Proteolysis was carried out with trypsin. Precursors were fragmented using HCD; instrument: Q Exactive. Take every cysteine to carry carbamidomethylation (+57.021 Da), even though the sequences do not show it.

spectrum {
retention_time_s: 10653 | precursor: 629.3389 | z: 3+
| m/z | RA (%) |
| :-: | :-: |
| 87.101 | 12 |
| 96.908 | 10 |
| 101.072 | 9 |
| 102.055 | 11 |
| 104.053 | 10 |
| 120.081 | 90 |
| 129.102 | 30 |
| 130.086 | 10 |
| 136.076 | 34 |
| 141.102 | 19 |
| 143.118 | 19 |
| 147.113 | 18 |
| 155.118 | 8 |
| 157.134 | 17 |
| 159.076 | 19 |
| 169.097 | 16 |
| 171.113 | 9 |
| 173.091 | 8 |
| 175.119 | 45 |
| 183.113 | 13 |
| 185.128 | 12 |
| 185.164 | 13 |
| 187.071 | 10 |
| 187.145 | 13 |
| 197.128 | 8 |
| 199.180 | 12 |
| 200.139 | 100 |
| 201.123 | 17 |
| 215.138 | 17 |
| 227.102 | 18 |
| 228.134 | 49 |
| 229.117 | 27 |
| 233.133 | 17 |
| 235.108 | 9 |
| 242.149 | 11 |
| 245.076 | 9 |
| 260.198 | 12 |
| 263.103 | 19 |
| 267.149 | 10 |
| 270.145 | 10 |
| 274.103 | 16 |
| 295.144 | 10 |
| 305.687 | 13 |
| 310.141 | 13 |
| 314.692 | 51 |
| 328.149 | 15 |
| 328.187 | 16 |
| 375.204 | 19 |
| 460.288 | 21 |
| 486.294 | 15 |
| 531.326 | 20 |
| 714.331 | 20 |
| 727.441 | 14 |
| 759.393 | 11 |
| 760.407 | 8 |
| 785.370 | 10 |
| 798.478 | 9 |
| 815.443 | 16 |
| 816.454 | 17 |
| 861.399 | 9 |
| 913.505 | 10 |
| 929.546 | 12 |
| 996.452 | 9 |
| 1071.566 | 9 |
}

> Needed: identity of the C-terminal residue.
The residue is arginine (R).

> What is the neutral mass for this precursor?
Neutral mass = 3 × (m/z − 1.00728) = 1884.995 Da.

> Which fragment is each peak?
| m/z | ion |
|---|---|
| 175.119 | y1 |
| 460.288 | y4 |
| 531.326 | y5 |
| 314.692 | y6(2+) |
| 727.441 | y7 |
| 798.478 | y8 |
| 913.505 | y9 |
| 1071.566 | y11 |
| 228.134 | b2 |
| 375.204 | b3 |
| 815.443 | b7 |
| 305.687 | y6-H2O(2+) |
| 200.139 | a2 |
| 270.145 | int. PAT |
| 274.103 | int. SAD |
| 310.141 | int. PET-H2O |
| 328.149 | int. PET |
| 102.055 | imm. E |
| 120.081 | imm. F |

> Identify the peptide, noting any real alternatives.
{"NIFPETLSADAVPATIAR": "99%"}